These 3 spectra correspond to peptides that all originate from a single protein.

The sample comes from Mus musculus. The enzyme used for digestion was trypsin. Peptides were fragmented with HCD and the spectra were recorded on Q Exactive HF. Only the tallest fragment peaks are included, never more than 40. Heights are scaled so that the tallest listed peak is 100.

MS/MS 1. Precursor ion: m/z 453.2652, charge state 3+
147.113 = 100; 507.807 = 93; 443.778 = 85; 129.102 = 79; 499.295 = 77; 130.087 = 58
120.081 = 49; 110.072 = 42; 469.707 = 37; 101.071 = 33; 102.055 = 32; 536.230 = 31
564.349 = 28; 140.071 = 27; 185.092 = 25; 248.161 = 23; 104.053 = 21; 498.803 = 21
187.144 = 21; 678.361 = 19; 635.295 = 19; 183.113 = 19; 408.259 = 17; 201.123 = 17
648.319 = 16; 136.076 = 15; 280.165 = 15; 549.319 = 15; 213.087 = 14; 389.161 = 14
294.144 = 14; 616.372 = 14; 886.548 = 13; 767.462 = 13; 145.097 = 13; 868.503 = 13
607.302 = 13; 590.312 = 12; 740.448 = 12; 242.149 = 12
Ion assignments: y1 = 147.113, y9^2 = 507.807, y8^2 = 443.778, y1-18 = 129.102, y9-17^2 = 499.295, y1-17 = 130.087, Q immonium = 101.071, a1 = 102.055, y10^2 = 564.349, y2 = 248.161, y9-18^2 = 498.803, y7^2 = 408.259, b2-18 = 213.087, y8 = 886.548, internal IQ = 242.149
Proposed sequence: ETIQALRANLTK, high, 99%
Likely also present: RCEFVMEVTNK, 3+, precursor 452.55. Ions: b3 = 389.161, b4 = 536.230, y5 = 590.312, b5 = 635.295

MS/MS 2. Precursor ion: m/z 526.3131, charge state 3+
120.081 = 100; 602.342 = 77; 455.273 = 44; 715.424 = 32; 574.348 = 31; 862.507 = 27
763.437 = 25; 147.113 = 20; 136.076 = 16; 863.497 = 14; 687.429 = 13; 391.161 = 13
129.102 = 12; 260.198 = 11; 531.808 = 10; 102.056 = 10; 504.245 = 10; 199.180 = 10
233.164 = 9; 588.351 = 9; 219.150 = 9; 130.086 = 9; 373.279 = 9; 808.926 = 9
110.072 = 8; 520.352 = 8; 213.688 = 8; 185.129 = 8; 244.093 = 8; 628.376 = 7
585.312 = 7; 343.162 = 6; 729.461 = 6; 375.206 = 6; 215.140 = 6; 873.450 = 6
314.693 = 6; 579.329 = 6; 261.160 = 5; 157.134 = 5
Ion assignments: F immonium = 120.081, b5 = 602.342, b4 = 455.273, b6 = 715.424, a5 = 574.348, y7 = 862.507, y6 = 763.437, y1 = 147.113, a6 = 687.429, internal NEF = 391.161, y1-18 = 129.102, y2 = 260.198, E immonium = 102.056, internal NEFL = 504.245, internal FL-28 = 233.164, y1-17 = 130.086, y3 = 373.279, y4 = 520.352, internal AL = 185.129, internal NE = 244.093, b5-17 = 585.312, internal VNE = 343.162, internal LNF = 375.206, internal FL = 261.160, internal AL-28 = 157.134
Proposed sequence: RALNFLVNEFLLK, high, 99%

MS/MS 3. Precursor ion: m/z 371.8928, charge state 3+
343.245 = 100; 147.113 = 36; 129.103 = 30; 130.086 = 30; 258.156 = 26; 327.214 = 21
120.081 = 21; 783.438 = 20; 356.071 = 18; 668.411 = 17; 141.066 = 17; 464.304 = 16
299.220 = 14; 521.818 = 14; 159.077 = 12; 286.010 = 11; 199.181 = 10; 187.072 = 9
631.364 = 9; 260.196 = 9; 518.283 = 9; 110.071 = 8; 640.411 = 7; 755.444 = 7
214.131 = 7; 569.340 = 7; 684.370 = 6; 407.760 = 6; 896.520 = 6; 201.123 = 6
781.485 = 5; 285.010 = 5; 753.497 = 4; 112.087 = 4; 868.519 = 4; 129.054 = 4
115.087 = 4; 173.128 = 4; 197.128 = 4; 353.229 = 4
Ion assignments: y1 = 147.113, y1-18 = 129.103, y1-17 = 130.086, y8^2 = 464.304, y9^2 = 521.818, a2 = 159.077, b2 = 187.072, y2 = 260.196, b6 = 684.370, y7^2 = 407.760, R-17 immonium = 112.087
Proposed sequence: ADLVREAVIK, high, 99%

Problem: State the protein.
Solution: RAB11-binding protein RELCH (Relch, Q148V7).

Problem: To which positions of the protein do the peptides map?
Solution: ETIQALRANLTK (216-227), RALNFLVNEFLLK (257-269), ADLVREAVIK (653-662).

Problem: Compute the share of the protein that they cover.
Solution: 35 of 1216 residues, which is 3%.